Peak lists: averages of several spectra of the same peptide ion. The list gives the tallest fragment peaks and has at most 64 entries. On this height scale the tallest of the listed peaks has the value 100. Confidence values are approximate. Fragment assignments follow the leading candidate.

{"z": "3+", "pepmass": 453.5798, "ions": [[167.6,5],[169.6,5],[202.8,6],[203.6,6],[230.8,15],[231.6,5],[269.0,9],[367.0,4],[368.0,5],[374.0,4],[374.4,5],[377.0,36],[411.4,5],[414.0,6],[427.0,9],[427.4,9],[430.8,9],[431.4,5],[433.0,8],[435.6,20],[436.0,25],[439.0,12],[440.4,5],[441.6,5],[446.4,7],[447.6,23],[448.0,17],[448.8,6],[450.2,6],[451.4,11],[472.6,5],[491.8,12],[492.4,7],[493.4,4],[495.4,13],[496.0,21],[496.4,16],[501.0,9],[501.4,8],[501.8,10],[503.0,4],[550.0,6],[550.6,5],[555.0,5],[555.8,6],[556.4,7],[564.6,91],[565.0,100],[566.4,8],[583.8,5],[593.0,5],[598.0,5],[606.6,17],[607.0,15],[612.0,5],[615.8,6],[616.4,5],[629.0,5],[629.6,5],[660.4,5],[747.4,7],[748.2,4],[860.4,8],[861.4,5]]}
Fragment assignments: 660.4 (y5) | 747.4 (y6 +S) | 374.4 (y6²⁺) | 860.4 (y7 +L) | 430.8 (y7²⁺) | 565.0 (y9²⁺ +HM) | 377.0 (y9³⁺) | 501.8 (b8²⁺) | 607.0 (b10²⁺ +PI) | 495.4 (y4-H2O) | 496.4 (y8²⁺ or y4-NH3) | 447.6 (precursor-H2O³⁺) | 861.4 (y7 13C)
Best candidate: TEHMLSFRPIK
Conf.: high
Alternative assignments: n/a
Mods: none
Intensity explained: 34%
Cleavages seen: 6 of 10

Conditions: The biological source of the sample is Danio rerio. Dissociation method: CID. Fragment masses are of low resolution, good to about 0.5 m/z.